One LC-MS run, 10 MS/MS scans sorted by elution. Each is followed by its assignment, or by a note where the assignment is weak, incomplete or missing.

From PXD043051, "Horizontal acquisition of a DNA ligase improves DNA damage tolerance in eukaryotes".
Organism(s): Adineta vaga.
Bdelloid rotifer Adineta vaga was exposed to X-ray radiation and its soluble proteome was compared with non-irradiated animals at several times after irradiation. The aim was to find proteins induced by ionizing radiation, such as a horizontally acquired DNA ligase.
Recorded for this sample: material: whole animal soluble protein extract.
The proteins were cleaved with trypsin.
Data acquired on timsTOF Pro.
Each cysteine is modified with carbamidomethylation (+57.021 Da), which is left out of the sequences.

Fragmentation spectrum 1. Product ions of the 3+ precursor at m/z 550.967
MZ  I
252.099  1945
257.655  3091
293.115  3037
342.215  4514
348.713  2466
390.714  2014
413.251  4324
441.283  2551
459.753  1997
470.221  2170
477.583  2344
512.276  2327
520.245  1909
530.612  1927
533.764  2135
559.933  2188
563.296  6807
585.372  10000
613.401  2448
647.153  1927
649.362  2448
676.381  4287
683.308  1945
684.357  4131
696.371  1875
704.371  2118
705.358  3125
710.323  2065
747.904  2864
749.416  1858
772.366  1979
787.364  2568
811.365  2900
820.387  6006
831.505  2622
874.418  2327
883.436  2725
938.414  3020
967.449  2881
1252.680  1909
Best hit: GVKQQ[Deamidated]YDFVNKVPK
Conf.: 80%
Next best: GVKQ[Deamidated]QYDFVNKVPK [15%]
Same sequence; the site is what is uncertain.
Observed mass: 1649.879 Da
Peak assignments for the first candidate: 342.215 internal-VNK | 413.251 b4 | 441.283 internal-VNKV | 533.764 b9^2 | 585.372 y5 | 704.371 b12^2 | 705.358 b6 | 747.904 y12^2 | 820.387 b7 | 831.505 y7 | 967.449 b8

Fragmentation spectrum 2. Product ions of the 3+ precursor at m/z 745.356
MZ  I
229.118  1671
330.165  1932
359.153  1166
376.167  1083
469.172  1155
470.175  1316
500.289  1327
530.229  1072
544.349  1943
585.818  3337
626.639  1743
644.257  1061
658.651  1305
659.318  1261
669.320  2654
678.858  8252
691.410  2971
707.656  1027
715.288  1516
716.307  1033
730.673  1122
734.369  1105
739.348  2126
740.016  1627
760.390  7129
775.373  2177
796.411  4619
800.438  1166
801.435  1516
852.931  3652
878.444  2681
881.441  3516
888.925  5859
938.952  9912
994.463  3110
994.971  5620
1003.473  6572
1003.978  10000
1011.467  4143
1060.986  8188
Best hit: LDEN[Deamidated]GNAYWLELRPSENGR
Conf.: 99%
Calculated mass: 2233.0400 Da
Cleavages seen: 10 of 18
Protein: Peptidase S9 prolyl oligopeptidase catalytic domain-containing protein (EDS130_LOCUS2063, A0A814KHS0)
Observed mass: 2233.046 Da
Order taken from the database: L10-R13, P14-R19
Peak assignments: 229.118 b2 | 330.165 y6^2 | 585.818 y10^2 | 644.257 b6 | 659.318 y6 | 669.320 y17^3 | 678.858 y11^2 | 715.288 b7 | 739.348 parent-H2O^3 | 760.390 y12^2 | 852.931 y14^2 | 881.441 y15^2 | 938.952 y16^2 | 994.463 y17-H2O^2 | 994.971 y17-NH3^2 | 1003.473 y17^2 | 1003.978 y17^2 isotope | 1060.986 y18^2

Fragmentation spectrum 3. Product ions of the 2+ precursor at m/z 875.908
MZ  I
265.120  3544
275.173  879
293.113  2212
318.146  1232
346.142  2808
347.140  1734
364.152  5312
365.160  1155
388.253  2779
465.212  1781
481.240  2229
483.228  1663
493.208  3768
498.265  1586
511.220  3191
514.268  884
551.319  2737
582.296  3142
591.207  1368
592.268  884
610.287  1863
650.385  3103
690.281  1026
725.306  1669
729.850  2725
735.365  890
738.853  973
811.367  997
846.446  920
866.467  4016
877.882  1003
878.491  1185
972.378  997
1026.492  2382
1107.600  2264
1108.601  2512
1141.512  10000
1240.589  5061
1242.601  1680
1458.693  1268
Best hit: no confident match
Observed mass: 1749.801 Da

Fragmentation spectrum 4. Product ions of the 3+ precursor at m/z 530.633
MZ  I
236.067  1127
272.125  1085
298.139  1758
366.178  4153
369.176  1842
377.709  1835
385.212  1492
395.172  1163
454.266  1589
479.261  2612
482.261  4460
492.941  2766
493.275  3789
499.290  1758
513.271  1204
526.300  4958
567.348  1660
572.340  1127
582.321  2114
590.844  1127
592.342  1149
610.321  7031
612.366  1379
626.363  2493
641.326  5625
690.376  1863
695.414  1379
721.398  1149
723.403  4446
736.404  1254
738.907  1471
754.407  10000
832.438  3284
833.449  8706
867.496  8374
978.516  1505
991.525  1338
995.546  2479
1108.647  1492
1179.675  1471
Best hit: IPEAALQILDHVE[Methyl]K
Conf.: 80%
Observed mass: 1588.877 Da
Peak assignments: 272.125 internal-EAA | 298.139 internal-PEA | 366.178 internal-LDH | 369.176 internal-PEAA | 377.709 y6^2 | 454.266 a5 | 479.261 internal-ILDH | 482.261 b5 | 492.941 y13^3 | 493.275 y13^3 isotope | 526.300 y4 | 610.321 internal-PEAALQ | 641.326 y5 | 690.376 y12^2 | 695.414 a7 | 723.403 b7 | 736.404 y6-H2O | 738.907 y13^2 | 754.407 y6 | 867.496 y7 | 978.516 y8-NH3 | 995.546 y8 | 1108.647 y9 | 1179.675 y10

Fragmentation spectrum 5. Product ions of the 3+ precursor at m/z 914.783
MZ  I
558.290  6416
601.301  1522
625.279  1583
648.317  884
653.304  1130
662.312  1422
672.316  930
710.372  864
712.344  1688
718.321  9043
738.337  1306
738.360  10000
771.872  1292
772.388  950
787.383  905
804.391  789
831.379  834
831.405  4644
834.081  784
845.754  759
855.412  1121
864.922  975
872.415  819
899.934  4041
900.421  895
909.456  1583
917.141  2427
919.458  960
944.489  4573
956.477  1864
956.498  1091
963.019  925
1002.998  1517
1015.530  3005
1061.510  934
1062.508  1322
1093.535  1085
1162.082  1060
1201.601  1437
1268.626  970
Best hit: HN[Deamidated]VCLIPFGGGTSVTWALLCPANEK
Conf.: 85%
Calculated mass: 2741.3305 Da
Cleavages seen: 8 of 24
Observed mass: 2741.327 Da
Order taken from the database: H1-L5, P7-T15, P21-K25
Peak assignments: 558.290 y5 | 601.301 y10^2 | 625.279 b5 | 662.312 b13-H2O^2 | 710.372 a6 | 712.344 b14-NH3^2 | 718.321 y6 | 738.360 b6 | 831.405 y7 | 855.412 b16-H2O^2 | 899.934 b17^2 | 944.489 y8 | 956.477 b18^2 | 1002.998 y19^2 | 1015.530 y9 | 1201.601 y10

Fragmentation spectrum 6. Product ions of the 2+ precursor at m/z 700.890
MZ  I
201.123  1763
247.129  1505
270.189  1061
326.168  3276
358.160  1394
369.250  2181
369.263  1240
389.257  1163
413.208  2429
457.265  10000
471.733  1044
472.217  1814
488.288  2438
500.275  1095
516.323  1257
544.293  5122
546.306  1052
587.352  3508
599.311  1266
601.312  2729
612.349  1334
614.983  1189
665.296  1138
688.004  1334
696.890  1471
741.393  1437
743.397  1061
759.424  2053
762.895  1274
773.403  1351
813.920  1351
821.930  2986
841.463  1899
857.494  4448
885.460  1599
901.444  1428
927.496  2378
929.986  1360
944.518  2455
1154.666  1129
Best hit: GLVVFAGNVSPIDI
Conf.: 85%
Calculated mass: 1399.7711 Da
Cleavages seen: 6 of 13
Observed mass: 1399.765 Da
Order taken from the database: G1-V4, G7-V9, P11-I12, D13-I14
Peak assignments: 247.129 y2 | 326.168 internal-PID | 369.250 b4 | 457.265 y4 | 516.323 b5 | 544.293 y5 | 587.352 b6 | 741.393 b8-NH3 | 857.494 b9 | 885.460 y9 | 927.496 b10-NH3 | 944.518 b10 | 1154.666 b12

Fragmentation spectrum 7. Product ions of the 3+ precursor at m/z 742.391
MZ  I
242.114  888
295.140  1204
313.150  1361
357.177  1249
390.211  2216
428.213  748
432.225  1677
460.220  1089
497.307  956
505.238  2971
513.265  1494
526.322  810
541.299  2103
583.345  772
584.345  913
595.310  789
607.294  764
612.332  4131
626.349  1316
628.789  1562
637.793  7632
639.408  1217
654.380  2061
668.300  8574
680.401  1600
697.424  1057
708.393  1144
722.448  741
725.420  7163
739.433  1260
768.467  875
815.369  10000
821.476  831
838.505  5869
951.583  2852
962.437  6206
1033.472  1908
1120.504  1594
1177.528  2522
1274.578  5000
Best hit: ALAQEVLLLPGSAFFYDQS[Formyl]K
Conf.: 85%
Calculated mass: 2224.1416 Da
Cleavages seen: 12 of 19
Observed mass: 2224.151 Da
Order taken from the database: A1-E5, D17-K20
Peak assignments: 242.114 internal-PGS | 357.177 internal-QEV | 460.220 internal-PGSAF | 505.238 y4 | 513.265 b5 | 584.345 a6 | 595.310 b6-NH3 | 607.294 internal-PGSAFF | 612.332 b6 | 628.789 y11-H2O^2 | 637.793 y11^2 | 668.300 y5 | 708.393 b7-NH3 | 725.420 b7 | 815.369 y6 | 821.476 b8-NH3 | 838.505 b8 | 951.583 b9 | 962.437 y7 | 1033.472 y8 | 1120.504 y9 | 1177.528 y10 | 1274.578 y11

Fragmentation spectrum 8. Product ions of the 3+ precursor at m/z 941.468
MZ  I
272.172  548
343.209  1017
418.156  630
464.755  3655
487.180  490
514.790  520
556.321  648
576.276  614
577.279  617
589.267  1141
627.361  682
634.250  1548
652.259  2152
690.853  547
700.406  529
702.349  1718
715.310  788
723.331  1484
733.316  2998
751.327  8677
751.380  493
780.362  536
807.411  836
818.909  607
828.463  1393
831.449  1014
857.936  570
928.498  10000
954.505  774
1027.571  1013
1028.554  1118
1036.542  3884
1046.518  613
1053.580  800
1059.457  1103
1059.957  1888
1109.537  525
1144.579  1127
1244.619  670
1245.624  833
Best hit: SGSADSFVPFLTIGAQGCVPGFANVAPR
Conf.: 90%
Calculated mass: 2821.3857 Da
Cleavages seen: 13 of 27
Observed mass: 2821.382 Da
Order taken from the database: S1-D5, S6-F7, P9-L11, I13-Q16, G17-C18, G21-F22, N24-V25, P27-R28
Peak assignments: 272.172 y2 | 343.209 y3 | 418.156 b5 | 464.755 y9^2 | 487.180 b6-H2O | 556.321 y5 | 627.361 y6 | 634.250 b7-H2O | 652.259 b7 | 723.331 a8 | 733.316 b8-H2O | 751.327 b8 | 807.411 y16^2 | 831.449 y8 | 857.936 y17^2 | 928.498 y9 | 1027.571 y10 | 1036.542 y20^2 | 1244.619 y12 | 1245.624 y12 isotope

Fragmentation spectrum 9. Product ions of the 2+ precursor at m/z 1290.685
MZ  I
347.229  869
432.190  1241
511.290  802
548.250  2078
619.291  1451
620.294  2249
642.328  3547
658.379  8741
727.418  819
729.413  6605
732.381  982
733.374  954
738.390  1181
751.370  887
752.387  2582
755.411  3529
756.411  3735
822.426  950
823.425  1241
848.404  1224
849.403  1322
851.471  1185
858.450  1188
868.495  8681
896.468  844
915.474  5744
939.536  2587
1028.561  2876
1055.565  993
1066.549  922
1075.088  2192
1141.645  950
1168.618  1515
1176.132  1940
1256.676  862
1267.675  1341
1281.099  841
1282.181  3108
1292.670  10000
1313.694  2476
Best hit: MVNSPILIADNVGDILGEAP[Oxidation]DVLAK
Conf.: 35%
Observed mass: 2579.355 Da
Peak assignments: 432.190 b4 | 642.328 b6 | 658.379 y6 | 727.418 a7 | 729.413 y7 | 738.390 b7-NH3 | 755.411 b7 | 851.471 b8-NH3 | 858.450 y8 | 868.495 b8 | 915.474 y9 | 939.536 b9 | 1028.561 y10 | 1075.088 y21^2 | 1141.645 y11 | 1256.676 y12 | 1267.675 b12 | 1282.181 parent-NH3^2 | 1313.694 y13

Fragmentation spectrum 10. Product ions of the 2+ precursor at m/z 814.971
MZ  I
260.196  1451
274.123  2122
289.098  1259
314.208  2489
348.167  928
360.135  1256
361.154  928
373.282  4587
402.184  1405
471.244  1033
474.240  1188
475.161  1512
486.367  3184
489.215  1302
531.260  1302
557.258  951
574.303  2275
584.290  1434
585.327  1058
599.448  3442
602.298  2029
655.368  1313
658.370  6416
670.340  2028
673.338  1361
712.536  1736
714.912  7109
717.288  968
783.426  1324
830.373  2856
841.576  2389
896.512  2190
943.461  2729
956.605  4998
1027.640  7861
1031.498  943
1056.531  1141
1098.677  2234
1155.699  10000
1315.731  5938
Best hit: SILCGAADE[Methyl]VLIILK
Conf.: 50%
Observed mass: 1627.927 Da
Peak assignments: 260.196 y2 | 274.123 internal-LC | 289.098 internal-CGA | 314.208 b3 | 360.135 internal-CGAA | 373.282 y3 | 402.184 internal-LCGA | 471.244 internal-DE[Methyl]VL | 474.240 b4 | 486.367 y4 | 531.260 b5 | 574.303 a6 | 584.290 b6-H2O | 599.448 y5 | 602.298 b6 | 658.370 y12^2 | 673.338 b7 | 714.912 y13^2 | 841.576 y7 | 956.605 y8 | 1027.640 y9 | 1098.677 y10 | 1155.699 y11 | 1315.731 y12